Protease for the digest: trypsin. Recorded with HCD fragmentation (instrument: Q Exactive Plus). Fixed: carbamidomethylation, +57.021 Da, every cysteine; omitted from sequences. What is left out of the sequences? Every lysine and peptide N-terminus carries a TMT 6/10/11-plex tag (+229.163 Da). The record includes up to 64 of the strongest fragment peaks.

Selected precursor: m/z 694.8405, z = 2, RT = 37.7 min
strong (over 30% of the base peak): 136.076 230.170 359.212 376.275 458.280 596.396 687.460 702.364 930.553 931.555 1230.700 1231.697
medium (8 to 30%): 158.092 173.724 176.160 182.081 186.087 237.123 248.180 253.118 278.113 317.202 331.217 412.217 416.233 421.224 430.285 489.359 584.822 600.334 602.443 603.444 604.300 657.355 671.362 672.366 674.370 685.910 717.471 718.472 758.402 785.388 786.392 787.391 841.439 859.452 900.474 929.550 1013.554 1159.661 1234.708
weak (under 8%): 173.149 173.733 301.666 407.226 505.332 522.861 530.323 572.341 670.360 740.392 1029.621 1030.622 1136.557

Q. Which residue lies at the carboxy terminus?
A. Y = tyrosine.

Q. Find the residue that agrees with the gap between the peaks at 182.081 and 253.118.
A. The match is alanine (A): gap 71.037, residue mass 71.037.

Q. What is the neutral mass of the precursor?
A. 1387.666 Da, i.e. (m/z − 1.00728) × 2.

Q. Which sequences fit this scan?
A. SPWGTTYNAY
Conf.: firm

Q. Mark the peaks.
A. 136.076 imm Y, 182.081 y1+, 230.170 intact tag, 253.118 y2+, 317.202 b1+, 572.341 a3+, 600.334 b3+, 657.355 b4+, 740.392 b5-H2O+, 758.402 b5+, 841.439 b6-H2O+, 859.452 b6+, 1136.557 b8+

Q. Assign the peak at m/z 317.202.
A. The peak at m/z 317.202 is b1+: the first residue (S), charge 1+.

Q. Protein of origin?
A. FprA family A-type flavoprotein (DQK91_13865, A0A6P1ZEH7), residues 29 to 38.